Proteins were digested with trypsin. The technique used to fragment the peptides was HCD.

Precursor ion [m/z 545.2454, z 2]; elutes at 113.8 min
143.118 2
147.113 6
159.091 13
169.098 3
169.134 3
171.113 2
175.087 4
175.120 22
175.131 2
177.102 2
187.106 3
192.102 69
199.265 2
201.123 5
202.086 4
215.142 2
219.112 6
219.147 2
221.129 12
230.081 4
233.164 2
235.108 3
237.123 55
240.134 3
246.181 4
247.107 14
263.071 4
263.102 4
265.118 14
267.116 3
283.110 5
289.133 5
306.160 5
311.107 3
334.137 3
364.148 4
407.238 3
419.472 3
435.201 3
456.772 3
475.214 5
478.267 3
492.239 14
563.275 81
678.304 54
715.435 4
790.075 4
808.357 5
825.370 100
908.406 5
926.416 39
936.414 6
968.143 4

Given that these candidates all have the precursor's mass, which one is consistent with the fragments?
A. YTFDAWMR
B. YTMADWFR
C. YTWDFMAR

A, that is, YTFDAWMR. b and y ions matched in the spectrum: 8 for A, 4 for B and 4 for C.

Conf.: 99%
What each peak is: 825.370 = y6 | 563.275 = y4 | 237.123 = a2 | 678.304 = y5 | 926.416 = y7 | 175.120 = y1 | 265.118 = b2 | 247.107 = b2-H2O | 492.239 = y3 | 159.091 = imm W | 289.133 = y2-NH3 | 908.406 = y7-H2O | 306.160 = y2 | 475.214 = y3-NH3 | 263.102 = int. FD | 364.148 = int. TFD | 334.137 = int. FDA | 235.108 = int. FD-CO